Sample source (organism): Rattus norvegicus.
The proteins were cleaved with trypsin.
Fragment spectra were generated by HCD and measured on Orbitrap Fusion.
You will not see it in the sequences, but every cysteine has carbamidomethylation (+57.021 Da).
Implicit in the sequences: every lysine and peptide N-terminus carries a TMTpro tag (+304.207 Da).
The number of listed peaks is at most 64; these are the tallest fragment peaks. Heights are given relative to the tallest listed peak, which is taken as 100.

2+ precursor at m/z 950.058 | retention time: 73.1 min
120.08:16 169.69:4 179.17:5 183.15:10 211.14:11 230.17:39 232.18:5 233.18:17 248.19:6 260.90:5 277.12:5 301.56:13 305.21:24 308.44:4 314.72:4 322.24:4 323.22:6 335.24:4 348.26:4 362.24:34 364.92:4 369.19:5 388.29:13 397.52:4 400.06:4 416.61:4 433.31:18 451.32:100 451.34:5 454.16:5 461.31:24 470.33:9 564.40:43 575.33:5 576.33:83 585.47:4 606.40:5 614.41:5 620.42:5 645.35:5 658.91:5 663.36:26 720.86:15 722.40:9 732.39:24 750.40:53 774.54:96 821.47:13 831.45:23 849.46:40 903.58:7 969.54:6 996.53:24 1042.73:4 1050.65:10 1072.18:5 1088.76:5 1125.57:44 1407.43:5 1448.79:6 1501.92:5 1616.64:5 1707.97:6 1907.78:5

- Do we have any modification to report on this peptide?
  Modifications to report: none.

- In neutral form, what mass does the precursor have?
  1898.101 Da, from (m/z − 1.00728) × 2.

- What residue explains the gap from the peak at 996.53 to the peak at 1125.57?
  For a gap of 129.04, the match is glutamate (E), with residue mass 129.04.

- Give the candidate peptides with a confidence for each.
  GVDSSVFEPLLK
How sure: confident

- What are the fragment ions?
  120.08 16 immonium F
169.69 4 n/a
179.17 5 n/a
183.15 10 internal PL-CO
211.14 11 internal PL
230.17 39 n/a
232.18 5 n/a
233.18 17 n/a
248.19 6 n/a
260.90 5 n/a
277.12 5 internal FE
301.56 13 n/a
305.21 24 cleaved tag
308.44 4 n/a
314.72 4 n/a
322.24 4 n/a
323.22 6 n/a
335.24 4 n/a
348.26 4 n/a
362.24 34 b1
364.92 4 n/a
369.19 5 n/a
388.29 13 n/a
397.52 4 n/a
400.06 4 n/a
416.61 4 n/a
433.31 18 a2
451.32 100 y1
451.34 5 n/a
454.16 5 n/a
461.31 24 b2
470.33 9 n/a
564.40 43 y2
575.33 5 n/a
576.33 83 b3
585.47 4 n/a
606.40 5 n/a
614.41 5 n/a
620.42 5 n/a
645.35 5 b4-H2O
658.91 5 n/a
663.36 26 b4
720.86 15 n/a
722.40 9 a5
732.39 24 b5-H2O
750.40 53 b5
774.54 96 y4
821.47 13 a6
831.45 23 b6-H2O
849.46 40 b6
903.58 7 y5
969.54 6 n/a
996.53 24 b7
1042.73 4 n/a
1050.65 10 y6
1072.18 5 n/a
1088.76 5 n/a
1125.57 44 b8
1407.43 5 n/a
1448.79 6 b11
1501.92 5 n/a
1616.64 5 n/a
1707.97 6 n/a
1907.78 5 n/a

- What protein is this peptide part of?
  Out at first protein homolog (Oaf, Q6AYE5), residues 195 to 206.

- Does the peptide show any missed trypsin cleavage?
  No missed cleavages.